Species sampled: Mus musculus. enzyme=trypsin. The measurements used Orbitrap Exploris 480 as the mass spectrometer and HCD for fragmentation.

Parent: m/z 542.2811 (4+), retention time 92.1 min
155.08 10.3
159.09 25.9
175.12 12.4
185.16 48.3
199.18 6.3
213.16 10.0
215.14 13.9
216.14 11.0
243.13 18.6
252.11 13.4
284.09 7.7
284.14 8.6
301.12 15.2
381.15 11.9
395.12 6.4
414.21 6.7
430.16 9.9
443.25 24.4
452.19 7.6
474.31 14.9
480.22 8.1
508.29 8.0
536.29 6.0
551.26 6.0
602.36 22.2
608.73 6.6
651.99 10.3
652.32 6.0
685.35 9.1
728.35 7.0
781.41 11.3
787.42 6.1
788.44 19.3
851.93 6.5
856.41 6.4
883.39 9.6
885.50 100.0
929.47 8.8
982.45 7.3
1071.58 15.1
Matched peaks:
imm(W) 159.09
y1 175.12
a2 185.16
b2 213.16
int SK 216.14
int GGH 252.11
int WP 284.14
int GGHE 381.15
y7++ 443.25
y4 474.31
y8++ 536.29
y5 602.36
y17+++ 651.99
y13++ 787.42
y6 788.44
y14++ 851.93
y7 885.50
y8 1071.58
Match: IVGGHEASESKWPWQVSLR - confident
Elemental formula: C98H148N28O28
Theoretical neutral mass: 2165.1018 Da
Mass error: -3.0 ppm
Matched intensity: 65%
Bond coverage: 9 of 18
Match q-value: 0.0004
Protein: Tryptase beta-2 (Tpsb2, P21845)
Location: 32-50
Neutral mass: 2165.095 Da
Order not fixed by the main ion series: I1-V2, G3-H5, A7-K11, V16-L18